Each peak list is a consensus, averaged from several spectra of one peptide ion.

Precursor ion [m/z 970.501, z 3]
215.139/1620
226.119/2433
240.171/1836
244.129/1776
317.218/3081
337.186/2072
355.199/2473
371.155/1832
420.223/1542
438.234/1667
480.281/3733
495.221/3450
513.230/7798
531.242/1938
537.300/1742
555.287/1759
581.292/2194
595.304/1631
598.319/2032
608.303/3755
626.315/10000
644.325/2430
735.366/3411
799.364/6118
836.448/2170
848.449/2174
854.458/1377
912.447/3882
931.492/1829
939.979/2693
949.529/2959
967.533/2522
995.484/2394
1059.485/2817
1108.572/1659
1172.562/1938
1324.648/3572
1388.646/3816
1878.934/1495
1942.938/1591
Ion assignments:
  215.139 TI internal
  226.119 b3-H2O
  244.129 b3
  317.218 y3
  355.199 PGIS internal
  480.281 y4
  513.230 b6-H2O
  531.242 b6
  595.304 y5
  626.315 b7-H2O
  644.325 b7
  735.366 y7-CH4SO
  799.364 y7
  836.448 b9-H2O
  848.449 y8-CH4SO
  854.458 b9
  912.447 y8
  949.529 b10-H2O
  967.533 b10
  995.484 y9-CH4SO
  1059.485 y9
  1108.572 y10-CH4SO
  1172.562 y10
  1324.648 y12-CH4SO
  1388.646 y12
  1878.934 y18-CH4SO
  1942.938 y18
First choice: AATEGTIPLIPGISTVSELM[+15.9949]LGM[+15.9949]DYGLK (0.90)
PTMs: oxidation on M20 and oxidation on M23; Formula: C128H213N29O43S2; Theoretical neutral mass: 2908.4813 Da; Explained intensity: 74%; Backbone bonds with an ion: 13 of 27; Protein: KHG/KDPG aldolase (eda, P0A955); Residues: 103-130; Organism: Escherichia coli; Residues whose order the peaks leave open: A1-T3, E4-T6, P8-L9, P11-V16, S17-E18, G22-M23, G26-K28

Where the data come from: Species of origin: Escherichia coli. Fragmentation: HCD.